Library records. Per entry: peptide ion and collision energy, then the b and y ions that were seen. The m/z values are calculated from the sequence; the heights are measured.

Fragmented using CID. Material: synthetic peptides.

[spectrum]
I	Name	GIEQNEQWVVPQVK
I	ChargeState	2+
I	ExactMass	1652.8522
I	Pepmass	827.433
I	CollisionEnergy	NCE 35
m/e|Int.|label
246.181|1|y2
300.155|1|b3
374.240|1|y3
428.214|1|b4
428.258|1|y7^2
471.293|95|y4
492.287|1|y8^2
542.257|1|b5
556.809|1|y9^2
570.361|27|y5
613.830|1|y10^2
669.429|9|y6
671.299|2|b6
677.859|4|y11^2
742.381|4|y12^2
799.358|5|b7
855.509|10|y7
983.567|6|y8
985.437|5|b8
1084.506|21|b9
1112.610|4|y9
1183.574|100|b10
1226.653|4|y10
1280.627|1|b11
1354.711|1|y11
1408.686|2|b12
1483.754|1|y12
1507.754|6|b13

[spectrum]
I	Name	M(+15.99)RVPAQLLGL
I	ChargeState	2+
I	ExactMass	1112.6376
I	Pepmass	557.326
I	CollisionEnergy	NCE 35
m/e|Int.|label
189.123|2|y2
286.155|1|b5^2
302.207|7|y3
304.144|1|b2
350.184|2|b6^2
403.212|10|b3
406.726|55|b7^2
415.292|5|y4
463.268|100|b8^2
491.779|71|b9^2
500.265|1|b4
543.350|2|y5
571.302|2|b5
614.387|1|y6
699.361|8|b6
711.440|10|y7
810.508|1|y8
812.445|28|b7
925.529|7|b8
966.609|1|y9
982.550|2|b9

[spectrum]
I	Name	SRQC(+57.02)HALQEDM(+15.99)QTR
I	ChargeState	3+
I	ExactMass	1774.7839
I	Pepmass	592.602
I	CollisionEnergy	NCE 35
m/e|Int.|label
175.119|1|y1
244.140|3|b2
276.134|9|y4^2
276.167|9|y2
335.148|47|b5^2
370.666|100|b6^2
372.199|4|b3
404.225|7|y3
427.208|89|b7^2
462.198|11|y7^2
491.238|60|b8^2
518.740|8|y8^2
532.230|12|b4
551.261|29|y4
554.259|9|y9^2
555.759|31|b9^2
613.273|42|b10^2
622.788|6|y10^2
666.288|32|y5
669.289|41|b5
686.790|4|b11^2
702.803|3|y11^2
740.326|24|b6
750.820|9|b12^2
766.833|3|y12^2
795.330|59|y6
801.343|7|b13^2
853.410|20|b7
923.389|57|y7
981.468|3|b8
1036.473|26|y8
1107.510|8|y9
1110.511|1|b9
1225.538|1|b10
1372.573|1|b11

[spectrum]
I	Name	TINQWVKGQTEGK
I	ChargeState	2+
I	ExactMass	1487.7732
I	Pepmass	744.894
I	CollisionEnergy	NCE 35
m/e|Int.|label
215.139|1|b2
310.156|1|y6^2
329.182|4|b3
333.177|3|y3
374.203|1|y7^2
423.738|1|y8^2
434.225|11|y4
457.241|7|b4
464.256|1|b8^2
516.777|4|y9^2
528.285|6|b9^2
562.283|3|y5
578.809|1|b10^2
580.807|10|y10^2
619.305|74|y6
637.828|100|y11^2
643.320|16|b5
643.330|16|b11^2
747.400|4|y7
846.468|50|y8
870.483|2|b7
927.505|3|b8
1032.547|45|y9
1055.563|9|b9
1156.611|3|b10
1160.606|7|y10
1274.649|20|y11
1285.654|16|b11
1342.675|4|b12

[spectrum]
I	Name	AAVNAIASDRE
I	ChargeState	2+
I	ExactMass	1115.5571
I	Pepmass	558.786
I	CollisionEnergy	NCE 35
m/e|Int.|label
242.150|9|b3
289.132|1|y5^2
304.162|8|y2
356.193|9|b4
381.193|3|y7^2
419.188|18|y3
427.230|36|b5
438.215|7|y8^2
485.259|76|b10^2
487.749|41|y9^2
506.221|65|y4
523.267|57|y10^2
540.314|80|b6
577.258|100|y5
611.351|20|b7
690.342|58|y6
698.383|10|b8
761.379|28|y7
813.410|17|b9
875.422|30|y8
969.511|29|b10
974.490|6|y9
1045.527|1|y10

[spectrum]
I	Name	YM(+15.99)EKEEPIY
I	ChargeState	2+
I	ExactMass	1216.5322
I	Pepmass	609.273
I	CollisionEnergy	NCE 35
m/e|Int.|label
182.081|4|y1
295.165|2|y2
311.106|6|b2
349.147|1|b5^2
389.703|1|y6^2
392.218|15|y3
413.668|1|b6^2
440.149|3|b3
454.224|2|y7^2
462.194|49|b7^2
518.736|100|b8^2
521.261|1|y4
527.742|2|y8^2
568.244|2|b4
650.303|1|y5
697.286|3|b5
778.398|4|y6
826.329|30|b6
907.441|16|y7
923.382|4|b7
1036.466|28|b8
1054.476|1|y8

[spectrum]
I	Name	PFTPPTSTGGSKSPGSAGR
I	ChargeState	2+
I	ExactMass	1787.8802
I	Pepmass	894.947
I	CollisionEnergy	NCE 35
m/e|Int.|label
303.178|1|y3
346.176|1|b3
390.210|1|y4
423.725|1|y9^2
443.229|1|b4
447.231|1|y5
452.236|1|y10^2
480.746|1|y11^2
531.270|1|y12^2
540.282|1|b5
544.284|7|y6
574.786|1|y13^2
579.793|1|b12^2
623.309|1|b13^2
625.310|1|y14^2
631.316|6|y7
641.329|1|b6
673.837|4|y15^2
700.346|1|b15^2
722.363|100|y16^2
728.361|1|b7
759.411|1|y8
772.887|20|y17^2
779.381|1|b17^2
807.892|1|b18^2
829.409|1|b8
846.421|3|y18^2
846.443|3|y9
886.430|11|b9
903.464|1|y10
943.452|1|b10
960.486|4|y11
1030.484|1|b11
1061.533|4|y12
1148.565|2|y13
1158.579|2|b12
1245.611|2|b13
1249.613|1|y14
1342.664|1|b14
1346.666|5|y15
1399.685|1|b15
1443.719|7|y16
1486.717|1|b16
1544.766|1|y17
1557.754|1|b17
1614.776|1|b18
1691.835|1|y18

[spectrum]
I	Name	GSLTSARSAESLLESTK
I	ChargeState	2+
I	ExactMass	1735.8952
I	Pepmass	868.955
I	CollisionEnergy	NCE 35
m/e|Int.|label
248.160|2|y2
258.145|1|b3
335.193|33|y3
359.193|3|b4
416.220|1|b9^2
446.225|14|b5
453.743|1|y8^2
464.235|24|y4
489.261|1|y9^2
517.262|2|b6
524.257|5|b11^2
532.777|1|y10^2
577.319|28|y5
580.799|6|b12^2
610.828|3|y11^2
637.341|6|b13^2
646.346|3|y12^2
673.363|18|b7
689.862|7|y13^2
690.403|14|y6
740.386|11|y14^2
745.378|2|b15^2
760.395|8|b8
777.435|48|y7
795.902|4|b16^2
796.928|5|y15^2
831.432|15|b9
840.444|11|y16^2
906.478|9|y8
960.474|66|b10
977.515|9|y9
1047.506|24|b11
1064.547|18|y10
1160.591|69|b12
1220.648|4|y11
1273.675|82|b13
1291.685|6|y12
1378.717|6|y13
1402.717|100|b14
1479.765|3|y14
1489.749|27|b15
1590.797|18|b16
1592.849|1|y15